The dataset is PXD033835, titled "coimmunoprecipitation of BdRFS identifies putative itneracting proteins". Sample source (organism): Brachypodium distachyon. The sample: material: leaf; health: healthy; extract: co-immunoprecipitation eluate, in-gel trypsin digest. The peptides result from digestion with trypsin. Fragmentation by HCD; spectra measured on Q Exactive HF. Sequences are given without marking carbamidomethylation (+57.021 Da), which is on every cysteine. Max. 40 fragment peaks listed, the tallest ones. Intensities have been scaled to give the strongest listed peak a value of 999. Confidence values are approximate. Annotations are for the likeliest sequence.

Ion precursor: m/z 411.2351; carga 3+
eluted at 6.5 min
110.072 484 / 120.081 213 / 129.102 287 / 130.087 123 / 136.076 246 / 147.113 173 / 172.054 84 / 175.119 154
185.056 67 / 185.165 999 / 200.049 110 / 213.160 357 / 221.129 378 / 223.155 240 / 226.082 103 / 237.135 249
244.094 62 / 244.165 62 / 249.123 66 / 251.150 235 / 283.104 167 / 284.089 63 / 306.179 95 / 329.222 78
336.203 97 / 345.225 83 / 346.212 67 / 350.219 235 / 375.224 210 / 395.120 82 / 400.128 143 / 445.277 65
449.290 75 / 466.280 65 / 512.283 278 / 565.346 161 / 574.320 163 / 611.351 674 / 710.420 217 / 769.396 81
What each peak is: 175.12 y1; 345.23 y3; 769.40 y7; 251.15 b2; 223.16 a2; 110.07 H immonium
First choice: HILVETGHIGR, probability 0.90
Monoisotopic mass: 1230.6833 Da | Mass error: +0.1 ppm | Backbone bonds with an ion: 4 of 10 | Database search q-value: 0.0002 | Protein: polyribonucleotide nucleotidyltransferase (LOC100824934, I1H3D7) | Observed mass: 1230.683 Da | Order taken from the database: H1-I2, L3-V4, E5-H8, I9-G10